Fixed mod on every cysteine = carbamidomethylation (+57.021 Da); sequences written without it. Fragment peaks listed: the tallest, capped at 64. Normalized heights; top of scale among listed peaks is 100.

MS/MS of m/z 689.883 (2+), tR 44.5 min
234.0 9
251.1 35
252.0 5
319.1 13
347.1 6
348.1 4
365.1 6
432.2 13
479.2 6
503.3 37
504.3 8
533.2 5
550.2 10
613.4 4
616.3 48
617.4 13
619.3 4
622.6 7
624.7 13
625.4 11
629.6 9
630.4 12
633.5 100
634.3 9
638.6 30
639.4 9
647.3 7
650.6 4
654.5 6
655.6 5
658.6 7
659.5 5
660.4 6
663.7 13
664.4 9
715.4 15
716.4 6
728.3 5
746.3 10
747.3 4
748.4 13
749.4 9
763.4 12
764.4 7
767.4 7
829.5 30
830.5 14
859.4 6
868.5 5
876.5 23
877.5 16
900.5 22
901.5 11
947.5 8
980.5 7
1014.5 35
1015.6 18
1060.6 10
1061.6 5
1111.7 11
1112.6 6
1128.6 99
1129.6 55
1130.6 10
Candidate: LHNNANVIALSGR (prob. 0.99)
PTMs: none
Calculated mass: 1377.7477 Da
Share of listed intensity explained: 76%
Protein: Ribose-5-phosphate isomerase (mhp594, Q5ZZW3)
Fragment ions: 633.5 y12^2; 1128.6 y11; 1129.6 y11+i; 616.3 y6; 503.3 y5; 1014.5 y10; 251.1 b2; 829.5 y8; 876.5 b8; 900.5 y9; 1015.6 y10+i; 877.5 b8+i; 715.4 y7; 830.5 y8+i; 617.4 y6+i; 432.2 y4; 319.1 y3; 763.4 b7; 901.5 y9+i; 1111.7 y11-NH3; 746.3 b7-NH3; 550.2 b5; 1060.6 b10; 664.4 b6; 947.5 b9; 504.3 y5+i; 764.4 b7+i; 647.3 b6-NH3; 716.4 y7+i; 1112.6 y11-NH3+i; 365.1 b3; 479.2 b4; 347.1 b3-H2O; 859.4 b8-NH3; 533.2 b5-NH3; 1061.6 b10+i; 747.3 b7-NH3+i

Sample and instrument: The study covers Mesomycoplasma hyopneumoniae 232 and Mycoplasma feriruminatoris. Sample conditions: strain: 232; material: cells; medium: Hayflick medium without glucose with 0.5% sodium pyruvate; time: 48 h growth. The protease used was trypsin. Mass spectrometer LTQ Orbitrap Velos, fragmentation CID. The fragment scans are low resolution (about ±0.5 m/z).